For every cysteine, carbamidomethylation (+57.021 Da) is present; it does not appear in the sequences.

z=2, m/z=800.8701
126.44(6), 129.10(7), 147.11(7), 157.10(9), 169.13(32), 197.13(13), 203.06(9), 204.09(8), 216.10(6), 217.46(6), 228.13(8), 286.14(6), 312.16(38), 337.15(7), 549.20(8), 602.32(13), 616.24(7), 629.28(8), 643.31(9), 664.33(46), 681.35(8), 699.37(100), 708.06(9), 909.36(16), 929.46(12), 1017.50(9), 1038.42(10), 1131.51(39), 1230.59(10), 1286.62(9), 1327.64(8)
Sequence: SDAPVDSETPPTGEAK
Confidence in the match: confident, 99%
Could also be: none
Monoisotopic mass: 1599.7264 Da | Precursor mass error: -0.5 ppm | Intensity explained: 72% | Cleavages seen: 8 of 15 | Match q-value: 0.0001 | Protein: Putative PP2C (TGGT1_281580, S7UVM5) | Species: Toxoplasma gondii | Precursor neutral mass: 1599.726 Da | Stretches of unproven order: S1-D2, D6-S7, E8-T9, P11-A15
Ion assignments: y1-H2O (129.10); y1 (147.11); int PV-CO (169.13); int PV (197.13); b2 (203.06); int PVD (312.16); y6 (602.32); int PVDSET (629.28); y13++ (664.33); y7-H2O (681.35); y7 (699.37); y9 (929.46); y11 (1131.51); y12 (1230.59); y13 (1327.64)

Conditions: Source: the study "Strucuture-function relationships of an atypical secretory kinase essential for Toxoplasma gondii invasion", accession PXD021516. The sample is from Toxoplasma gondii GT1. Protein digestion was performed with trypsin. Mass spectrometer used: Q Exactive Plus.